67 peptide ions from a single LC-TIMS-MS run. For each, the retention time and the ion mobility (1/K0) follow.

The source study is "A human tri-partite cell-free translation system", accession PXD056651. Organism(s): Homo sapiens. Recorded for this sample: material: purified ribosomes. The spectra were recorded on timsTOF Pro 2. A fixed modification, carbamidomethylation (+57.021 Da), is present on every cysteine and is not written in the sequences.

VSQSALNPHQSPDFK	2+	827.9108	34.5	1.071
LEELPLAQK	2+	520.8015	53.4	0.831
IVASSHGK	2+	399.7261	6.6	0.766
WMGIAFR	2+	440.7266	74.1	0.773
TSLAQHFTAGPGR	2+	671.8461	34.1	0.956
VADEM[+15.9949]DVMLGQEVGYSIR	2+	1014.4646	81.6	1.138
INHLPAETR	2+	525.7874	17.5	0.856
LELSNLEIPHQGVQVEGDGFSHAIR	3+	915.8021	78.4	1.145
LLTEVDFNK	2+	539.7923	58.2	0.855
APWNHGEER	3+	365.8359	13.8	0.693
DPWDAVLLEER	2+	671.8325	90.2	0.960
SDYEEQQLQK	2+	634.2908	20.7	0.909
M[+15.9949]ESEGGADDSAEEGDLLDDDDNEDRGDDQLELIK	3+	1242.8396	74.7	1.084
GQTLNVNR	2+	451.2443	17.4	0.772
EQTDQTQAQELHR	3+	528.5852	14.5	0.802
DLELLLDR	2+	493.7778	82.3	0.832
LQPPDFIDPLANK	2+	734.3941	89.6	0.992
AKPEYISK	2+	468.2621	11.5	0.795
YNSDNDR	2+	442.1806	4.2	0.756
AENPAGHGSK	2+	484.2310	3.7	0.788
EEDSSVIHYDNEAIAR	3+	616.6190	45.5	0.851
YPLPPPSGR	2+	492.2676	39.0	0.810
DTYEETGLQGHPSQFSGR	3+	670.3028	40.5	0.861
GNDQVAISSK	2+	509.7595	16.8	0.821
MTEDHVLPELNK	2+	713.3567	48.2	1.003
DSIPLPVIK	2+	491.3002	79.5	0.802
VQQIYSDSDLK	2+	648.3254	38.1	0.938
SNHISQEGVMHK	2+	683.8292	11.5	0.958
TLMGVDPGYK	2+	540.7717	49.2	0.836
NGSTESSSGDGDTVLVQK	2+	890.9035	29.2	1.052
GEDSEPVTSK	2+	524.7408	10.7	0.831
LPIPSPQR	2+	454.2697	46.0	0.791
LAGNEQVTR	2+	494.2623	14.3	0.808
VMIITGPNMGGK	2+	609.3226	60.1	0.914
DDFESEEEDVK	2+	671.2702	34.8	0.965
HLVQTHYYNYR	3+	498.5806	24.9	0.830
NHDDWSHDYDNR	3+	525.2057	18.0	0.839
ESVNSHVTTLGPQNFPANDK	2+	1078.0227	51.0	1.202
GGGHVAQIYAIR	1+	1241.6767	37.1	1.546
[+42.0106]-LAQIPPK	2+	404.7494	36.6	0.725
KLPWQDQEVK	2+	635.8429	41.1	0.959
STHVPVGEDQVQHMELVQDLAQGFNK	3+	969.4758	82.8	1.021
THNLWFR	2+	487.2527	42.3	0.813
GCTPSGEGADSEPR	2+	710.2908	13.8	0.919
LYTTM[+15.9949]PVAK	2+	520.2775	27.4	0.850
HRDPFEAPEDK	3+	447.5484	19.6	0.736
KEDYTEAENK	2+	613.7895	9.6	0.889
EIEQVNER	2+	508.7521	16.1	0.824
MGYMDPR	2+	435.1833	29.8	0.783
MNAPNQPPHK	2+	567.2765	12.2	0.864
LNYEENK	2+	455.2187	13.9	0.777
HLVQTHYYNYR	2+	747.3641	24.9	1.019
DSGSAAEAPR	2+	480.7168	10.3	0.790
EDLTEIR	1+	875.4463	34.3	1.198
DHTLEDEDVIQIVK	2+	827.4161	70.0	1.065
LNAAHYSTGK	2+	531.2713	11.8	0.850
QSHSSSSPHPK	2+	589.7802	0.4	0.885
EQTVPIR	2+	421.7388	24.9	0.783
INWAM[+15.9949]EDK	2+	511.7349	31.8	0.821
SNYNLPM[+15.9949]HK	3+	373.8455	18.4	0.673
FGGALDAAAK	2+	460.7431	34.1	0.766
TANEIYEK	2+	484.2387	17.2	0.805
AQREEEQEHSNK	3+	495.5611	1.2	0.774
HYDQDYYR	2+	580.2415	16.9	0.885
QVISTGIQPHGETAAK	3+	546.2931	30.1	0.869
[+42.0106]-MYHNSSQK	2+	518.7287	12.6	0.839
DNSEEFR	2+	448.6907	15.7	0.777